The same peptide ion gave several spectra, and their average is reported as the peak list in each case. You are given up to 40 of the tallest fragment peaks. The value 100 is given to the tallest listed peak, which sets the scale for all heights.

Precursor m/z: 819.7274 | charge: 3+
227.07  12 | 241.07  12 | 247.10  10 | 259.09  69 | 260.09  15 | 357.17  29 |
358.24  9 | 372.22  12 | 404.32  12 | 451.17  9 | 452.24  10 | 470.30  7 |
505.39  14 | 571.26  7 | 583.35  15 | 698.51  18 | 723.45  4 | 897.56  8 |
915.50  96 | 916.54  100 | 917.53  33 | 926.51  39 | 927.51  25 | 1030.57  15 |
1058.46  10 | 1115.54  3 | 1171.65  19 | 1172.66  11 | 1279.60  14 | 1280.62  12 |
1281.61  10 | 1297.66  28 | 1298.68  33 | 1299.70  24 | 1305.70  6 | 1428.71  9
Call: EELPMKPEDIDMNPEALTAWK [90%]
Modifications: none
Calculated monoisotopic mass: 2456.1603 Da
Order not shown by the fragments: P4-D11, P14-L17, A19-K21
Ion assignments: 241.07 -> b2-H2O+; 259.09 -> b2+; 372.22 -> b3+; 404.32 -> y3+; 451.17 -> b4-H2O+; 452.24 -> b4-NH3+; 505.39 -> y4+; 897.56 -> y8-H2O+; 915.50 -> y8+; 926.51 -> a8+; 1279.60 -> b11-H2O+; 1280.62 -> b11-H2O+ 13C; 1297.66 -> b11+; 1428.71 -> b12+

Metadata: The sample analysed here came from Escherichia coli. For these spectra the fragmentation method was HCD. Fragment m/z values are accurate only to about 0.5.